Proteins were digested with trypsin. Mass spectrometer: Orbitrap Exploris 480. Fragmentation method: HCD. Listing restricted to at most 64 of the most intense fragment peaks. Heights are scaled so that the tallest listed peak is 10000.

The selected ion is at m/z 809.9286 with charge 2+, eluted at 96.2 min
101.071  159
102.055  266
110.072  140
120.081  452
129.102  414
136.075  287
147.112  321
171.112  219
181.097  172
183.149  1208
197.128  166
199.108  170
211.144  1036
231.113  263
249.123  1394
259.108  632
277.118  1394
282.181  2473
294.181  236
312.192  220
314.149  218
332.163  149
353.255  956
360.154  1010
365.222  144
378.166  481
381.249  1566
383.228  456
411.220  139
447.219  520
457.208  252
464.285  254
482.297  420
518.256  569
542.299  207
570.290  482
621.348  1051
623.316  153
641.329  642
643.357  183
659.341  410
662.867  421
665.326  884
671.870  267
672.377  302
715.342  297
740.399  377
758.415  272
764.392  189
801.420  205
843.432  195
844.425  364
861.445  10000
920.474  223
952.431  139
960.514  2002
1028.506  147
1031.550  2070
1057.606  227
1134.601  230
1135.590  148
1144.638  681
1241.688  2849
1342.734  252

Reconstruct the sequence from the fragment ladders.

At charge 2+, a precursor m/z of 809.9286 gives a neutral mass of 1617.843 Da.

y ions: C-terminus first, starting mass water plus a proton (19.018):
y1 147.112: +128.094 = K
y ion 447.219: +300.107 = a gap that may be H + Y, or N + W (this step gives no order)
y ion 518.256: +71.037 = A
y ion 665.326: +147.070 = F
y ion 764.392: +99.066 = V
y ion 861.445: +97.053 = P
y ion 960.514: +99.069 = V
y ion 1031.550: +71.036 = A
y ion 1144.638: +113.088 = L/I
y ion 1241.688: +97.050 = P
y ion 1342.734: +101.046 = T
Interval from the last y ion to the full peptide (MH+): 276.12 = a gap that may be E + F (this step gives no order)

Here is the b series, read from the N-terminus and starting from a proton (1.007):
b2 277.118: +276.111 = a gap that may be E + F (this step gives no order)
b3 378.166: +101.048 = T
b ion 659.341: +281.175 = residues not identified by this step

Sequence with mass gaps: [276.111]TPLAVPVFA[300.107]K. L stands for leucine or isoleucine, which have the same mass.

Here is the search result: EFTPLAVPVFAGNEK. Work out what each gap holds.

- EF: calculated 276.111, observed 276.111
- GNE: calculated 300.107, observed 300.107
Whole peptide: calculated 1617.840 Da, measured 1617.843.

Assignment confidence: 99%
Annotation:
a1	102.055
imm(F)	120.081
y1-18	129.102
y1	147.112
int(AV)	171.112
int(TP-18)	181.097
int(PL-28)	183.149
int(VP)	197.128
int(TP)	199.108
int(PL)	211.144
a2	249.123
b2-18	259.108
b2	277.118
int(PLA)	282.181
int(TPL-18)	294.181
int(TPL)	312.192
b3-18	360.154
b3	378.166
int(PLAV)	381.249
int(TPLA)	383.228
y4	447.219
b4-18	457.208
y5	518.256
b5-18	570.290
y12^2	621.348
b6-18	641.329
b6	659.341
y13-18^2	662.867
y6	665.326
y13^2	671.870
y13^2 iso1	672.377
b7-18	740.399
y7	764.392
precursor-17^2	801.420
y8-18	843.432
y8-17	844.425
y8	861.445
y9	960.514
y10	1031.550
y11	1144.638
y12	1241.688
y13	1342.734